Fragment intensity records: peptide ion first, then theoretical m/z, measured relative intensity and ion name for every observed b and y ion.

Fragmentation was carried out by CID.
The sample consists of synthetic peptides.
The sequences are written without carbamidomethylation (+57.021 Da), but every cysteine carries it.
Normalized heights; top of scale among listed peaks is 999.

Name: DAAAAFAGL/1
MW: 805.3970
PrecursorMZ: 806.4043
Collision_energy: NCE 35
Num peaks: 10
329.15 20 b4
400.18 120 b5
407.23 70 y4
478.27 60 y5
547.25 400 b6
549.30 50 y6
618.29 999 b7
620.34 40 y7
675.31 450 b8
691.38 20 y8

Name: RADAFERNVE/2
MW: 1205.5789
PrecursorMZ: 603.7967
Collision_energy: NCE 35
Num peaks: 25
228.15 70 b2
247.13 30 y2
323.66 20 y5 2+
343.17 639 b3
345.66 30 b6 2+
361.17 30 y3
397.20 20 y6 2+
414.21 70 b4
423.71 210 b7 2+
432.71 100 y7 2+
480.74 559 b8 2+
490.23 90 y8 2+
517.27 350 y4
525.75 40 y9 2+
530.27 549 b9 2+
561.28 220 b5
646.32 50 y5
690.32 380 b6
793.38 170 y6
846.42 40 b7
864.42 999 y7
960.46 20 b8
979.45 130 y8
1050.49 130 y9
1059.53 50 b9

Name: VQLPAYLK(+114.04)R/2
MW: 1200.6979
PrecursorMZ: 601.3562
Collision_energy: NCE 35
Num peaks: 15
228.13 320 b2
341.22 280 b3
417.26 30 y2
431.25 100 y6 2+
487.79 380 y7 2+
509.31 20 b5
530.34 50 y3
551.82 20 y8 2+
672.37 30 b6
693.40 40 y4
764.44 20 y5
785.46 20 b7
861.49 999 y6
974.58 260 y7
1027.59 20 b8

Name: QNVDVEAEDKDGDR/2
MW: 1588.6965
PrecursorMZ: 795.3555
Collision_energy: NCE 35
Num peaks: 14
347.17 833 y3
462.19 166 y4
567.26 833 y10 2+
590.29 999 y5
674.30 166 y12 2+
705.32 333 y6
731.33 166 y13 2+
834.36 333 y7
905.40 666 y8
1000.42 333 b9
1034.44 666 y9
1133.51 500 y10
1243.54 333 b11
1248.53 333 y11

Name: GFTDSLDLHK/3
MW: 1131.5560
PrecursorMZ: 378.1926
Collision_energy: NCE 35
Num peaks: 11
199.13 130 y3 2+
205.10 100 b2
256.64 20 y4 2+
284.17 10 y2
306.14 10 b3
356.70 50 y6 2+
397.26 20 y3
414.22 40 y7 2+
464.74 999 y8 2+
493.73 40 b9 2+
512.28 50 y4

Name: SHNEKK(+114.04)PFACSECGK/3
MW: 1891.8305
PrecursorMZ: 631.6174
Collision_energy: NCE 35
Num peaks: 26
225.10 210 b2
339.14 20 b3
364.16 60 y3
419.71 130 b6 2+
468.18 70 b4
528.22 290 y9 2+
541.77 120 b8 2+
577.29 150 b9 2+
580.24 80 y5
596.28 110 b5
649.29 100 y10 2+
657.31 60 b10 2+
700.82 20 b11 2+
713.33 60 y11 2+
740.27 160 y6
765.34 120 b12 2+
777.86 160 y12 2+
811.31 180 y7
834.88 999 y13 2+
838.42 50 b6
845.36 40 b13 2+
873.87 40 b14 2+
958.38 60 y8
1055.43 220 y9
1153.57 10 b9
1297.57 10 y10

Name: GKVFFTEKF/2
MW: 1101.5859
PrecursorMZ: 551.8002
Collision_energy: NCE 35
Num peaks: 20
166.09 90 y1
186.12 340 b2
285.19 290 b3
294.18 190 y2
336.17 10 y5 2+
340.69 30 b6 2+
405.21 70 b7 2+
423.22 80 y3
432.26 350 b4
459.24 30 y7 2+
469.26 200 b8 2+
523.29 100 y8 2+
524.27 330 y4
579.33 320 b5
671.34 420 y5
680.38 100 b6
809.42 470 b7
818.41 999 y6
917.48 859 y7
937.51 330 b8

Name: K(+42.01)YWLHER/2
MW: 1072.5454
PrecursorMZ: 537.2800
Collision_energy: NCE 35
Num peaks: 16
175.12 120 y1
304.16 180 y2
317.17 40 b4 2+
334.18 250 b2
370.70 70 y5 2+
385.70 90 b5 2+
441.22 589 y3
450.22 90 b6 2+
452.23 80 y6 2+
520.26 579 b3
554.30 480 y4
633.34 140 b4
740.38 999 y5
770.40 160 b5
899.44 190 b6
903.45 120 y6